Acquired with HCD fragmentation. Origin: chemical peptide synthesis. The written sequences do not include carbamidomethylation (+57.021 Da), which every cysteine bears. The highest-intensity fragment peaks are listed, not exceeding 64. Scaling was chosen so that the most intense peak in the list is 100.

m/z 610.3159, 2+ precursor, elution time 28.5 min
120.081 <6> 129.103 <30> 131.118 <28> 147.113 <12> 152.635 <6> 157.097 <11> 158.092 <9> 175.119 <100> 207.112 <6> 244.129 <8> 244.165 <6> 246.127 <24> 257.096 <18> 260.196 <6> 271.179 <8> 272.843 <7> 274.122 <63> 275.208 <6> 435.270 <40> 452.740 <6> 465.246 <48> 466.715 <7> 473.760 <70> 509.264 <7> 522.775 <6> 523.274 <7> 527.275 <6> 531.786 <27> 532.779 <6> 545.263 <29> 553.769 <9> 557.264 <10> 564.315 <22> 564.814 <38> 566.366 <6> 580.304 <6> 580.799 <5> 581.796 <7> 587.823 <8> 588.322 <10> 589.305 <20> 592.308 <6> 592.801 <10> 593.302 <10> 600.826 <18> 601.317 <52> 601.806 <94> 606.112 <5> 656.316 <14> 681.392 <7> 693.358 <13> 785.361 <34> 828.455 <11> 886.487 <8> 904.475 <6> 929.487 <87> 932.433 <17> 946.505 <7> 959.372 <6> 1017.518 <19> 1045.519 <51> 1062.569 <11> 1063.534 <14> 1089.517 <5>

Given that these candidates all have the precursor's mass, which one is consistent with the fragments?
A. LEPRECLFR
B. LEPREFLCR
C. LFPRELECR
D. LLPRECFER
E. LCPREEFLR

The answer is E.

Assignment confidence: firm, 99%
Fragment ions:
120.081	F immonium
158.092	y_1-17
175.119	y_1
246.127	a_2
271.179	y_2-17
274.122	b_2
435.270	y_3
465.246	y_7-17^2
466.715	b_7^2
473.760	y_7^2
509.264	b_4-18
527.275	b_4
545.263	y_8-17^2
553.769	y_8^2
564.315	y_4
601.317	precursor-18^2
601.806	precursor-17^2
656.316	b_5
693.358	y_5
785.361	b_6
929.487	y_7-17
932.433	b_7
946.505	y_7
1017.518	a_8
1045.519	b_8
1089.517	y_8-17